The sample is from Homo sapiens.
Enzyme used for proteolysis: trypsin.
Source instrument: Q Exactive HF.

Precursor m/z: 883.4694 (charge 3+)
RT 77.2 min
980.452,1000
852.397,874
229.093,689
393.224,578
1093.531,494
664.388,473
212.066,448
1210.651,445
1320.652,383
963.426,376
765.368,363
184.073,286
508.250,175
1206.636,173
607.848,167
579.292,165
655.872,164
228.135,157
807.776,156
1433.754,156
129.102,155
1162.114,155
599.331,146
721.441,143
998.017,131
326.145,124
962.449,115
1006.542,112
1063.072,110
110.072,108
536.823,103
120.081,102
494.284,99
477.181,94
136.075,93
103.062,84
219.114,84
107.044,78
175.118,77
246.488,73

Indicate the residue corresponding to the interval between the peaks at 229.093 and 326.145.
The gap is 97.052, which matches proline (P), residue mass 97.053.

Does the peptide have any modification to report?
Nope.

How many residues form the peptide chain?
23 residues.

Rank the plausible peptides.
NNPPTIVHDKVLNLIQSWADAFR
Match confidence: confident, 99%

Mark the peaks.
* 175.118 = y1
* 393.224 = y3
* 508.250 = y4
* 579.292 = y5
* 765.368 = y6
* 852.397 = y7
* 980.452 = y8
* 1093.531 = y9
* 1206.636 = y10
* 1320.652 = y11
* 1433.754 = y12
* 1006.542 = y17++
* 1063.072 = y18++
* 1162.114 = y20++
* 1210.651 = y21++
* 229.093 = b2
* 326.145 = b3
* 962.449 = y8-H2O
* 963.426 = y8-NH3
* 998.017 = y17-NH3++
* 212.066 = b2-NH3
* 599.331 = b11-H2O++
* 655.872 = b12-H2O++
* 219.114 = int. AF
* 228.135 = int. LN
* 110.072 = Imm-H
* 120.081 = Imm-F

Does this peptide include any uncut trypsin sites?
n = 1; after K10.